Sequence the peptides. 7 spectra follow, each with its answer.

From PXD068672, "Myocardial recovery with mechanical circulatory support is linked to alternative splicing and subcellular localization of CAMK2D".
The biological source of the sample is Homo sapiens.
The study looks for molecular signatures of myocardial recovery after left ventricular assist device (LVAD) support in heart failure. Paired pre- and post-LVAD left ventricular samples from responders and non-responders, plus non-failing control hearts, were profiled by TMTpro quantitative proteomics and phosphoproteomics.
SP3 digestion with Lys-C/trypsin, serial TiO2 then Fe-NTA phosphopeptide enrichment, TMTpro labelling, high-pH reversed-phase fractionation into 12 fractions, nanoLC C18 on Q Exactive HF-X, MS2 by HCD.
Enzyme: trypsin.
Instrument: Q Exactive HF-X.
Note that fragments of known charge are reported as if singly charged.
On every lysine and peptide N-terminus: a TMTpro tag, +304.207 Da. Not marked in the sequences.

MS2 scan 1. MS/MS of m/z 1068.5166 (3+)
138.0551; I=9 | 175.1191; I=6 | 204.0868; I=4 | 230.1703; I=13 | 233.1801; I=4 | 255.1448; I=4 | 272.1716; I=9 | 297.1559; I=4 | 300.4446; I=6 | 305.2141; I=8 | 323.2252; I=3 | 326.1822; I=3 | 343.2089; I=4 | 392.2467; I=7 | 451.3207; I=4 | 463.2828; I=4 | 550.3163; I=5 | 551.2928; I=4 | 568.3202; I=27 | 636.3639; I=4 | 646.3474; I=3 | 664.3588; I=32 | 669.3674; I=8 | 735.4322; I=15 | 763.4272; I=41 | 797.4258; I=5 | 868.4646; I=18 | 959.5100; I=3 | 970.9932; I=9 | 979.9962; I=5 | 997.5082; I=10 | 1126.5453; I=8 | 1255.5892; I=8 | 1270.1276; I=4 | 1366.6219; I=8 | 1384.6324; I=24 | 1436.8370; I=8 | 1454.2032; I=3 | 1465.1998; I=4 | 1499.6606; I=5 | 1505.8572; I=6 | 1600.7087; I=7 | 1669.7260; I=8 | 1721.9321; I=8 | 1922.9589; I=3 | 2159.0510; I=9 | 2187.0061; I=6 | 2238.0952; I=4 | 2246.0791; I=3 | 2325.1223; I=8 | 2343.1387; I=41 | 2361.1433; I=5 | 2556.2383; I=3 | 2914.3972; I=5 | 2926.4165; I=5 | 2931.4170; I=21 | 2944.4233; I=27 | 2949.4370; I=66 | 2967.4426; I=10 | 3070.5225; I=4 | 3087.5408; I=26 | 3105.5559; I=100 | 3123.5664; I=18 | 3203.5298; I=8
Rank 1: SASNVPSGKS[Phospho]TDEEEEAQTPQAPR (95%)
Molecular formula: C117[13C]14H214N33[15N]4O53P; Mass error: +0.1 ppm; Explained intensity: 50%; Order not fixed by the main ion series: P6-K9, P20-Q21
Matched peaks: {"b(5)+": 763.4272, "y(19)-H3PO4+": 2343.1387, "b(4)+": 664.3588, "y(5)+": 568.3202, "y(12)+": 1384.6324, "y(8)+": 868.4646, "a(5)+": 735.4322, "y(9)+": 997.5082, "y(17)-H3PO4+": 2159.0510, "y(2)+": 272.1716, "b(9)+": 1436.8370, "y(6)+": 669.3674, "y(11)+": 1255.5892, "y(10)+": 1126.5453, "y(12)-H2O+": 1366.6219, "b(12)-H3PO4+": 1721.9321, "y(15)-H3PO4+": 1669.7260, "precursor+": 3203.5298, "cleaved tag": 305.2141, "b(1)+": 392.2467, "y(14)+": 1600.7087, "b(10)-H3PO4+": 1505.8572, "y(1)+": 175.1191, "b(3)+": 550.3163, "y(13)+": 1499.6606, "y(7)+": 797.4258, "y(2)-NH3+": 255.1448, "y(3)+": 343.2089, "b(2)+": 463.2828, "a(4)+": 636.3639, "y(5)-NH3+": 551.2928, "int. PQA": 297.1559, "b(16)-H3PO4+": 2238.0952, "y(3)-NH3+": 326.1822, "y(21)-H3PO4+": 2556.2383, "b(4)-H2O+": 646.3474, "y(18)-H3PO4+": 2246.0791}

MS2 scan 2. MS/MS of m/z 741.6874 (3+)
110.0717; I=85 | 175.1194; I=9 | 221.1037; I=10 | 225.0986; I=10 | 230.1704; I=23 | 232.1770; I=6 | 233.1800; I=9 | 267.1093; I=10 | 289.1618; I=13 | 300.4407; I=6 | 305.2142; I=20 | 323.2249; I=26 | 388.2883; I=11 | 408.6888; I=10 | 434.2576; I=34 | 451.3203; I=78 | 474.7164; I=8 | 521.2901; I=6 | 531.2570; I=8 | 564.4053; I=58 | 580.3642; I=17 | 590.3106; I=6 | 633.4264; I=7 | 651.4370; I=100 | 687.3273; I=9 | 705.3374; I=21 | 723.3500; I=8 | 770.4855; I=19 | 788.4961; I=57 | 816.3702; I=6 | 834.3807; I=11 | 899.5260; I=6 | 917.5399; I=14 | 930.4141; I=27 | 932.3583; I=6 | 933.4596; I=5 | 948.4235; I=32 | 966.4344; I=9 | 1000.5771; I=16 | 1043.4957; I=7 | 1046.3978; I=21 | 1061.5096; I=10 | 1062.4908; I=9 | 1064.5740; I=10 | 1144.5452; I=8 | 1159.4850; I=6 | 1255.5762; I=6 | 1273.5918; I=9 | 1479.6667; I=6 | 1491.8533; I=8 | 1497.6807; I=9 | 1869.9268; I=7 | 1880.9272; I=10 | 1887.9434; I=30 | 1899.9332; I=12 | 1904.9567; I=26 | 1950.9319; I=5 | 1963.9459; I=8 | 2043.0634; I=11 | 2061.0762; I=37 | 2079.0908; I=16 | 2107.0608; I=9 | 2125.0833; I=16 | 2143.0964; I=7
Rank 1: ESS[Phospho]DENLM[Oxidation]EHSLK (95%)
Molecular formula: C77[13C]14H150N19[15N]4O36PS; Mass error: -0.9 ppm; Explained intensity: 58%; Order not fixed by the main ion series: S3-E5
Matched peaks: {"y(3)+": 651.4370, "imm(H)": 110.0717, "y(1)+": 451.3203, "y(2)+": 564.4053, "y(4)+": 788.4961, "b(1)+": 434.2576, "b(6)-H3PO4+": 948.4235, "b(6)+": 1046.3978, "b(4)-H3PO4+": 705.3374, "cleaved tag": 305.2142, "y(4)-H2O+": 770.4855, "y(6)-CH4SO+": 1000.5771, "y(5)+": 917.5399, "b(5)-H3PO4+": 834.3807, "int. HS": 225.0986, "y(6)+": 1064.5740, "int. EH": 267.1093, "b(7)-H3PO4+": 1061.5096, "y(3)-H2O+": 633.4264, "b(5)+": 932.3583, "y(5)-H2O+": 899.5260, "b(3)-H3PO4+": 590.3106, "b(2)+": 521.2901, "b(7)+": 1159.4850}

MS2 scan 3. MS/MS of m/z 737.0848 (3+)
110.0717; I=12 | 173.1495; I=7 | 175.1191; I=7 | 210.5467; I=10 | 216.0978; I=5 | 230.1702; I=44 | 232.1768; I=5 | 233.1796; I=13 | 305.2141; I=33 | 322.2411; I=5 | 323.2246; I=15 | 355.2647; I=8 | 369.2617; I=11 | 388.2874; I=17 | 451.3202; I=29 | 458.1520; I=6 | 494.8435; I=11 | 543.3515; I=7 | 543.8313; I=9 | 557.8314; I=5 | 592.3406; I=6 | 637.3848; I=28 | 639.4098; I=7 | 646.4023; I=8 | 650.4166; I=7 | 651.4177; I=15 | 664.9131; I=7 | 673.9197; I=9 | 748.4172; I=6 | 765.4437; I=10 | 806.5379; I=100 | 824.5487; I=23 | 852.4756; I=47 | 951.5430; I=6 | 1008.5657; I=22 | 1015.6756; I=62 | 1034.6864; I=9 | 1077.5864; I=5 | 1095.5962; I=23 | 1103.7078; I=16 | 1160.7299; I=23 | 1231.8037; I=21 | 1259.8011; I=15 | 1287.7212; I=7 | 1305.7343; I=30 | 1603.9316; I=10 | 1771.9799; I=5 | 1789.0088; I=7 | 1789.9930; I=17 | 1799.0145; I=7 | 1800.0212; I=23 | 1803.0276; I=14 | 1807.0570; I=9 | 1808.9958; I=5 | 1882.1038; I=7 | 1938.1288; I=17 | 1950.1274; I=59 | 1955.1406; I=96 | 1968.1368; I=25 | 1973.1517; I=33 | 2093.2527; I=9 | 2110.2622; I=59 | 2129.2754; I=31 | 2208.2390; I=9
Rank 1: KS[Phospho]PLSGVSQEGK (85%) / KSPLS[Phospho]GVSQEGK (10%)
Molecular formula: C75[13C]21H165N18[15N]6O31P; Mass error: -0.5 ppm; Explained intensity: 36%; Order not fixed by the main ion series: P3-L4, E10-G11
Matched peaks for the leading candidate: {"b(2)-H3PO4+": 806.5379, "y(5)+": 852.4756, "cleaved tag": 305.2141, "y(10)+": 1305.7343, "y(1)+": 451.3202, "y(3)+": 637.3848, "b(6)-H3PO4+": 1160.7299, "y(8)+": 1095.5962, "y(7)+": 1008.5657, "b(5)-H3PO4+": 1103.7078, "b(7)-H3PO4+": 1259.8011, "b(1)++": 369.2617, "b(10)-H3PO4+": 1603.9316, "y(4)+": 765.4437, "b(8)-H3PO4++": 673.9197, "y(10)-H2O+": 1287.7212, "y(6)+": 951.5430, "y(4)-NH3+": 748.4172, "b(5)-H2O++": 592.3406, "b(4)++": 557.8314, "y(8)-H2O+": 1077.5864}

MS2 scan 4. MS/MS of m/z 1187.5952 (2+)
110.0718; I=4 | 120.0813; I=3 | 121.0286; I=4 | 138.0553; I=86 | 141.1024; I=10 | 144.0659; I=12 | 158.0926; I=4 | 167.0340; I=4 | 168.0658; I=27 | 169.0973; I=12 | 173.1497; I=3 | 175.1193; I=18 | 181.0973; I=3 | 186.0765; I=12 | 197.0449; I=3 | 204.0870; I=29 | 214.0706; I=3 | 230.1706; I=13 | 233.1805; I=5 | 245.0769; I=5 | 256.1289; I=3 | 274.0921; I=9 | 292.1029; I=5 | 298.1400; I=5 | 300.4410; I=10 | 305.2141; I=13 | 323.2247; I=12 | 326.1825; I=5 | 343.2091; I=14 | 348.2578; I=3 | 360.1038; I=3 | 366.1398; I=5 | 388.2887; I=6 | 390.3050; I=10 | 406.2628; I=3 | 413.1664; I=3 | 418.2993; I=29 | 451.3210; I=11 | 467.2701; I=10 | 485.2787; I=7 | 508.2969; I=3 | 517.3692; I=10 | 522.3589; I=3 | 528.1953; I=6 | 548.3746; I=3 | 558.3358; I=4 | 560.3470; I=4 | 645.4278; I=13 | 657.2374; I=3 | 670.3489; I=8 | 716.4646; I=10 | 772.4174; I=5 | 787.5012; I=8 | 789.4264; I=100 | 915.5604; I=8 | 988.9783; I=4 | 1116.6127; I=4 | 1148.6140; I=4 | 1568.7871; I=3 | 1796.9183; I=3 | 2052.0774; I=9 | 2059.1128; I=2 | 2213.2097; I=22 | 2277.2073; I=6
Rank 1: LVQAAQM[Oxidation]LQS[Phospho]DPYSVPAR (99%)
Molecular formula: C94[13C]7H166N25[15N]2O34PS; Mass error: +1.4 ppm; Explained intensity: 36%; Order not fixed by the main ion series: M7-D11, P12-V15, P16-A17
Matched peaks: {"y(7)+": 789.4264, "b(1)+": 418.2993, "y(1)+": 175.1193, "y(3)+": 343.2091, "b(3)+": 645.4278, "cleaved tag": 305.2141, "b(2)+": 517.3692, "b(4)+": 716.4646, "a(1)+": 390.3050, "b(6)+": 915.5604, "b(5)+": 787.5012, "y(3)-NH3+": 326.1825, "y(1)-NH3+": 158.0926}

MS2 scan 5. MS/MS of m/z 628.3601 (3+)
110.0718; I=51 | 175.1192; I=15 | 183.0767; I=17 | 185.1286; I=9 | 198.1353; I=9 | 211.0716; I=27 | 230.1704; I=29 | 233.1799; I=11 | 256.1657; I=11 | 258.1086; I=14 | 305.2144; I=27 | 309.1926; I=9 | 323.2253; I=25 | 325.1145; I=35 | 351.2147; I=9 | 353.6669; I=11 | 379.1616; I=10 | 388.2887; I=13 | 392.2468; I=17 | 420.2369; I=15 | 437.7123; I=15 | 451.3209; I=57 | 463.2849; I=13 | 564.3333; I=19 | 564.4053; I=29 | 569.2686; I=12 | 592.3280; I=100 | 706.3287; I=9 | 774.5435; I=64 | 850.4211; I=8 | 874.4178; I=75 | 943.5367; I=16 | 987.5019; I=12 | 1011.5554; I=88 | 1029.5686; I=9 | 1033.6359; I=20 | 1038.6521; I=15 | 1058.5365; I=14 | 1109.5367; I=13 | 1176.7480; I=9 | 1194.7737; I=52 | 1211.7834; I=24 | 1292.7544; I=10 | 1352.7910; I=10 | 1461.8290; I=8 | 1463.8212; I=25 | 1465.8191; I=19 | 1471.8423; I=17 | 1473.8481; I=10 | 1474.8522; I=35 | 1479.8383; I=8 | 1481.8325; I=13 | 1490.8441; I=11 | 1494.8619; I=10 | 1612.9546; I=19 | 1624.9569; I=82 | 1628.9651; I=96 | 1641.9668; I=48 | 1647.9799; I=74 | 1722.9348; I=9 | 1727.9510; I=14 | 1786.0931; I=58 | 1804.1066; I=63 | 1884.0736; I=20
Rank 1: SAEPPRS[Phospho]PLLK (99%)
Molecular formula: C69[13C]14H142N17[15N]4O25P; Mass error: +0.5 ppm; Explained intensity: 26%; Order not fixed by the main ion series: P4-S7, P8-L9
Matched peaks: {"b(3)+": 592.3280, "b(7)-H3PO4+": 1011.5554, "y(4)+": 774.5435, "y(1)+": 451.3209, "y(2)+": 564.4053, "cleaved tag": 305.2144, "a(3)+": 564.3333, "b(1)+": 392.2468, "b(2)+": 463.2849, "b(7)+": 1109.5367, "int. PPR": 351.2147}

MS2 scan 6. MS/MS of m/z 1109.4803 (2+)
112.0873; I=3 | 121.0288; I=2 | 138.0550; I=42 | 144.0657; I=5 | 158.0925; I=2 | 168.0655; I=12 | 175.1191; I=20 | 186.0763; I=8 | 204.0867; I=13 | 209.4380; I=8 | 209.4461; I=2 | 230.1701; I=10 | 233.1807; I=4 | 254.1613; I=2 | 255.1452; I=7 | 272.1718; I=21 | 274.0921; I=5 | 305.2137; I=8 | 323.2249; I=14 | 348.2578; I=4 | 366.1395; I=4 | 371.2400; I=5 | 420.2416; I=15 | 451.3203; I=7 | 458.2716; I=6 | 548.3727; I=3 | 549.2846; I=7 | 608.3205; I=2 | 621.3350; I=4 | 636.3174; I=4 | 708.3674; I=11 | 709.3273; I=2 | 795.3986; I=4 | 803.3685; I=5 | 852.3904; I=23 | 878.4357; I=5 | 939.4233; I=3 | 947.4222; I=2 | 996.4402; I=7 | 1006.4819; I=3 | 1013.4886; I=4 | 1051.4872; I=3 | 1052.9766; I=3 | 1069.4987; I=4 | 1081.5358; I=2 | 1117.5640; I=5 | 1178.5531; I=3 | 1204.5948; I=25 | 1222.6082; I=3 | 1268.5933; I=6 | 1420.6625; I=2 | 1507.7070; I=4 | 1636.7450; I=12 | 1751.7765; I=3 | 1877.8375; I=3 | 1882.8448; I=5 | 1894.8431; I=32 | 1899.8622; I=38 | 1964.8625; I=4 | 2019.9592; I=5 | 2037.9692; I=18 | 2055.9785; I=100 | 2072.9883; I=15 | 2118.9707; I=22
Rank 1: DESTDSGLS[Phospho]M[Oxidation]SSYSVPR (95%)
Molecular formula: C81[13C]7H142N21[15N]2O39PS; Mass error: -0.4 ppm; Explained intensity: 27%; Order not fixed by the main ion series: T4-D5, L8-M10
Matched peaks: {"b(5)+": 852.3904, "y(2)+": 272.1718, "y(1)+": 175.1191, "b(1)+": 420.2416, "y(6)+": 708.3674, "cleaved tag": 305.2137, "y(2)-NH3+": 255.1452, "b(7)+": 996.4402, "b(2)+": 549.2846, "y(12)-H3PO4+": 1268.5933, "y(4)+": 458.2716, "y(3)+": 371.2400, "y(8)-CH4SO+": 878.4357, "y(5)+": 621.3350, "y(7)+": 795.3986, "b(3)+": 636.3174, "b(6)+": 939.4233, "b(9)-H3PO4+": 1178.5531, "imm(R-NH3)": 112.0873, "y(2)-H2O+": 254.1613, "y(1)-NH3+": 158.0925, "a(3)+": 608.3205}

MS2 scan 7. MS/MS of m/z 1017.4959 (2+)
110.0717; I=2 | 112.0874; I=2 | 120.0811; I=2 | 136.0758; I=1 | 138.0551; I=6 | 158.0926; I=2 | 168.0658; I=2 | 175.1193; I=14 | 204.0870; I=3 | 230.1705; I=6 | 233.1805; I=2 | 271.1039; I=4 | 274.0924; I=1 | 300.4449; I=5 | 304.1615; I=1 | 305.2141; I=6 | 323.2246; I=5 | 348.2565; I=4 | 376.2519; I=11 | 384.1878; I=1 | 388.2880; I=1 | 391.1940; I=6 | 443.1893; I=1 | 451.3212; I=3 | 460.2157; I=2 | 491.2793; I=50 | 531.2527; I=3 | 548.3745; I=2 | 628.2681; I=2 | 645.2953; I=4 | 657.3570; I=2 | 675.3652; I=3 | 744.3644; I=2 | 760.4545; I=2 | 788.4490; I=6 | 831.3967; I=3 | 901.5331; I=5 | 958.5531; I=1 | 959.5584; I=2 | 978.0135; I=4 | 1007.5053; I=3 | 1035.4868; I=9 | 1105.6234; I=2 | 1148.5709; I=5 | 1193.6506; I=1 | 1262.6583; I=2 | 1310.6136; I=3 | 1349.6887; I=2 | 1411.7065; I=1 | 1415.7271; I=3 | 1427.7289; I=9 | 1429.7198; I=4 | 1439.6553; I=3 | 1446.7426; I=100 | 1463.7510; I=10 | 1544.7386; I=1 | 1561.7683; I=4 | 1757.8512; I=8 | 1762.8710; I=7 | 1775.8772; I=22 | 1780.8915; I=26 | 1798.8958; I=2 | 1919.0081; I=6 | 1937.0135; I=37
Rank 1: ADPSLLGFSVNAS[Phospho]SER (95%)
Molecular formula: C78[13C]7H138N21[15N]2O32P; Mass error: -0.9 ppm; Explained intensity: 32%; Order not fixed by the main ion series: P3-S4, S9-S13
Matched peaks: {"b(2)+": 491.2793, "y(1)+": 175.1193, "b(1)+": 376.2519, "y(10)-H3PO4+": 1035.4868, "cleaved tag": 305.2141, "b(5)+": 788.4490, "y(3)+": 391.1940, "y(11)-H3PO4+": 1148.5709, "b(6)+": 901.5331, "y(6)-H3PO4+": 645.2953, "a(1)+": 348.2565, "y(8)-H3PO4+": 831.3967, "y(5)-H3PO4+": 531.2527, "b(4)+": 675.3652, "imm(F)": 120.0811, "y(7)-H3PO4+": 744.3644, "b(8)+": 1105.6234, "a(5)+": 760.4545, "b(4)-H2O+": 657.3570, "imm(R-NH3)": 112.0874, "y(1)-NH3+": 158.0926, "y(4)-H3PO4+": 460.2157, "y(2)+": 304.1615, "b(7)+": 958.5531}